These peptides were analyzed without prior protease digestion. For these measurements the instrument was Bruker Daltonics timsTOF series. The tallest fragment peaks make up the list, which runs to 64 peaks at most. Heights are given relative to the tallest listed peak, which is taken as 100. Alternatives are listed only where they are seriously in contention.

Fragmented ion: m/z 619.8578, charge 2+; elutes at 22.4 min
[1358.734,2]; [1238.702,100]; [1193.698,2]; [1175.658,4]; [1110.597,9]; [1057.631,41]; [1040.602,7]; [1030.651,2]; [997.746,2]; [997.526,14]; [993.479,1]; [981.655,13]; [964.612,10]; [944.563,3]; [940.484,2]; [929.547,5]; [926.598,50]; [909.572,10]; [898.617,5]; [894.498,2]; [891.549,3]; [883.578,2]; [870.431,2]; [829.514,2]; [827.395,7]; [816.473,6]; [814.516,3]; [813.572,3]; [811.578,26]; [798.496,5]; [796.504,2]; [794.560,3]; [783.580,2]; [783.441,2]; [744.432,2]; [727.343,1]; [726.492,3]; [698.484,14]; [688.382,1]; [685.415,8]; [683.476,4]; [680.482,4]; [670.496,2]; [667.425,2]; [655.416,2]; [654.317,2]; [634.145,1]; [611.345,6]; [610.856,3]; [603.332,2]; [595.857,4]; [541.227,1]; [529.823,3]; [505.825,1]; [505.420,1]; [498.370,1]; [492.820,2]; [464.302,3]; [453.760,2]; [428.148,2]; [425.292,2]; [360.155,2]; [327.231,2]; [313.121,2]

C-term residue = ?
Tyrosine, symbol Y.

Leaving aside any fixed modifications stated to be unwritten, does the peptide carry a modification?
No, none.

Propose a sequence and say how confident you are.
KLKKSLIDMY
Estimated confidence: near certain

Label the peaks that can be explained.
ion	m/z
y2	313.121
IDM internal	360.155
y3	428.148
b4	498.370
y4	541.227
parent-18(2+)	610.856
parent-17(2+)	611.345
y5	654.317
a6	670.496
b6-18	680.482
b6	698.484
a7	783.580
b7-17	794.560
b7	811.578
b8-17	909.572
b8	926.598
y8	997.526
b9-17	1040.602
b9	1057.631
y9	1110.597
parent	1238.702

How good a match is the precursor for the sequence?
The mass error is -7.6 ppm, as the calculated m/z is 619.8625.

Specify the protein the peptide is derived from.
Dynamin-like GTPase OPA1, mitochondrial (OPA1, O60313), residues 259 to 268.

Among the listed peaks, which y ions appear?
y2, y3, y4, y5, y8 and y9.

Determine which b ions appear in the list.
b4, b6, b7, b8 and b9.